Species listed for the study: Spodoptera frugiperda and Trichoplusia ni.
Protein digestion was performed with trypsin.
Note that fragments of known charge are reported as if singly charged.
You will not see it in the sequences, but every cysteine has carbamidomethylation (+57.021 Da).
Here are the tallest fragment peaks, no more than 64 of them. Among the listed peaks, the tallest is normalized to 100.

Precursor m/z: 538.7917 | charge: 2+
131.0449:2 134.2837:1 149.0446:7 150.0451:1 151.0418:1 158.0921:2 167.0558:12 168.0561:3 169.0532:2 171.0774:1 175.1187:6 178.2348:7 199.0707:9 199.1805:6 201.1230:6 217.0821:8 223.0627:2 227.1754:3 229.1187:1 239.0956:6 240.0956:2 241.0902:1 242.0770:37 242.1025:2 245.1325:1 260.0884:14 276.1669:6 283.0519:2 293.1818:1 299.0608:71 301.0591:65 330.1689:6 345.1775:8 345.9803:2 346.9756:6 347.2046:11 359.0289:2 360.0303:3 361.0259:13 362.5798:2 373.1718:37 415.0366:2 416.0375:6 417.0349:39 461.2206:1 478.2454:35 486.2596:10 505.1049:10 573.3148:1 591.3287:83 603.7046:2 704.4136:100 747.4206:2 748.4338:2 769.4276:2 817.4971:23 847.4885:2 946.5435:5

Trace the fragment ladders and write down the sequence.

The precursor, m/z 538.7917 with charge state 2+, has neutral mass 1075.569 Da.

From a start of water plus a proton (19.018), the y ions read from the C-terminal end:
y1 175.1187: +156.1009 = R
y2 276.1669: +101.0482 = T
y3 347.2046: +71.0377 = A
y4 478.2454: +131.0408 = M
y5 591.3287: +113.0833 = L/I
y6 704.4136: +113.0849 = L/I
y7 817.4971: +113.0835 = L/I
y8 946.5435: +129.0464 = E
Gap from the last y ion to MH+: 130.03 = S with the terminal +43.01

Here is the b series, read from the N-terminus and starting from a proton (1.007):
b1 131.0449: +130.0376 = S with the terminal +43.01
b2 260.0884: +129.0435 = E
b3 373.1718: +113.0834 = L/I
b4 486.2596: +113.0878 = L/I

The spectrum is assigned to (+43.01)-SEIIIMATR, calculated mass 1075.570 Da. The steps do not tell L from I, so the letters chosen there are not shown by the ladders.

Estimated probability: 90%
Peak assignments:
131.0449 → b1
158.0921 → y1-NH3
175.1187 → y1
199.1805 → int(II-CO)
227.1754 → int(II)
242.0770 → b2-H2O
245.1325 → int(IM)
260.0884 → b2
276.1669 → y2
345.1775 → a3
347.2046 → y3
373.1718 → b3
461.2206 → y4-NH3
478.2454 → y4
486.2596 → b4
573.3148 → y5-H2O
591.3287 → y5
704.4136 → y6
817.4971 → y7
946.5435 → y8